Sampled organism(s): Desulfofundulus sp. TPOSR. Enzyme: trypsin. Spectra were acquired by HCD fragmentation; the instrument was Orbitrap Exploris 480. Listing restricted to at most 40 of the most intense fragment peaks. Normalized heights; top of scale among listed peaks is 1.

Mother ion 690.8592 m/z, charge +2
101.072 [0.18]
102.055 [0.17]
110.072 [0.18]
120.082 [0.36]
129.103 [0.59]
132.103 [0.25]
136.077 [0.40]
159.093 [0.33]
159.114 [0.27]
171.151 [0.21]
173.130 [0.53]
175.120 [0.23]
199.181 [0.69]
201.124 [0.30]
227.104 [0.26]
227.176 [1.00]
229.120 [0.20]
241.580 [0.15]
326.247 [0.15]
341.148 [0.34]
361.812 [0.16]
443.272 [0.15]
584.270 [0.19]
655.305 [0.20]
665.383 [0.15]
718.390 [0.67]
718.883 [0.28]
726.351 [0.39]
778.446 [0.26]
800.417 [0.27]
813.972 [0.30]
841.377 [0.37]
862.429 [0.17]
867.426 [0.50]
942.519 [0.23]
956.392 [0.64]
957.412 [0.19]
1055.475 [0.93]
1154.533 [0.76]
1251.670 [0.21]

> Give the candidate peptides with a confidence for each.
ILVVDDAAFMRM - very high

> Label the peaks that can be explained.
120.082 is immonium F, 199.181 is a2+, 227.176 is b2+, 326.247 is b3+, 584.270 is y4+, 655.305 is y5+, 726.351 is y6+, 841.377 is y7+, 956.392 is y8+, 1055.475 is y9+, 1154.533 is y10+

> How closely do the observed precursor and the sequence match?
Calculation gives m/z 690.8543, hence an error of +7.0 ppm.

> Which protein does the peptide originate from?
Stage 0 sporulation protein A homolog (GFC01_03850, A0A6N7IQF2, Desulfofundulus thermobenzoicus), residues 5 to 16; it is shared, with other genes numbering 1.

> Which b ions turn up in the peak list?
b2 and b3.

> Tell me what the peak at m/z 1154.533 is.
m/z 1154.533 is due to y10+, that is, the last 10 residues (VVDDAAFMRM), charge 1+.